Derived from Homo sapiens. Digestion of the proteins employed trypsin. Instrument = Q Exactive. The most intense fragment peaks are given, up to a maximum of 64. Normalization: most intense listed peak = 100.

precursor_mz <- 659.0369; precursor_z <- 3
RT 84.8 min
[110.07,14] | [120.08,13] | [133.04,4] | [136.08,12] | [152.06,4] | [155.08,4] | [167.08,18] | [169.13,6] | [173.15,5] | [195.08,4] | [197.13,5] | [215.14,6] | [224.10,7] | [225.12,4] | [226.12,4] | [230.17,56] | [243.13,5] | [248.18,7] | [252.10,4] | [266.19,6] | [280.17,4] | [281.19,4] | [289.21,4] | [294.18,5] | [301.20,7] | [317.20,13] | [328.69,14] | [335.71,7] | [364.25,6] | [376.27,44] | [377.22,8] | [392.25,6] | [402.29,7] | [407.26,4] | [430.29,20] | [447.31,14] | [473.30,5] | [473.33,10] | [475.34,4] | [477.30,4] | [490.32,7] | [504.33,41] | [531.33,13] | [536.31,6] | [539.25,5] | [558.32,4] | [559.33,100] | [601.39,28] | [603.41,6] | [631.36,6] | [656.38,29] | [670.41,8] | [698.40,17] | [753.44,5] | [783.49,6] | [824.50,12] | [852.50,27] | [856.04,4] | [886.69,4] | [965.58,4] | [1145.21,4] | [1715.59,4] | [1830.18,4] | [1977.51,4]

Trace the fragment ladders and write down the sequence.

The 3+ precursor at m/z 659.0369 corresponds to a neutral mass of 1974.089 Da.

Reading the y ions from the C-terminus, with water plus a proton (19.018) as the start:
y1 376.27: +357.25 = K(+229.16)
y2 447.31: +71.04 = A
y3 504.33: +57.02 = G
y4 601.39: +97.06 = P
Whole peptide (MH+) minus the last y ion: 1373.71 = a gap, not read here

For the b series, read from the N-terminus and start from a proton (1.007):
b1 317.20: +316.19 = S with the terminal +229.16
b2 430.29: +113.09 = L/I
b3 559.33: +129.04 = E
b4 656.38: +97.05 = P
b5 753.44: +97.06 = P
b6 852.50: +99.06 = V
b7 965.58: +113.08 = L/I

From b 965.58, y 601.39 and the neutral mass: 409.13 = a gap, not read here

What the steps support is (tmt)-SLEPPVL[gap 409.13]PGAK(tmt); they leave the rest open. I and L are not distinguished.

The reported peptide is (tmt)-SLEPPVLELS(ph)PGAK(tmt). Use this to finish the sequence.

Gap 409.13 -> ELS(ph) (409.125)
Whole peptide: calculated 1974.084 Da, measured 1974.089.

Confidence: 0.99
Marked peaks: y1 (376.27) | y2 (447.31) | y3 (504.33) | y4 (601.39) | y4²⁺ (301.20) | b1 (317.20) | b2 (430.29) | b3 (559.33) | b4 (656.38) | b5 (753.44) | b6 (852.50) | b7 (965.58) | y5-H3PO4 (670.41) | y5-H3PO4²⁺ (335.71) | y6-H3PO4 (783.49) | y6-H3PO4²⁺ (392.25) | a1 (289.21) | a2 (402.29) | a3 (531.33) | a6 (824.50) | int(PG) (155.08) | int(PV-CO) (169.13) | int(PV) (197.13) | int(LE-CO) (215.14) | int(LE-H2O) (225.12) | int(PGA) (226.12) | int(LE) (243.13) | int(PPV) (294.18) | int(PPVL) (407.26) | int(PPVLE) (536.31) | intact tag (230.17)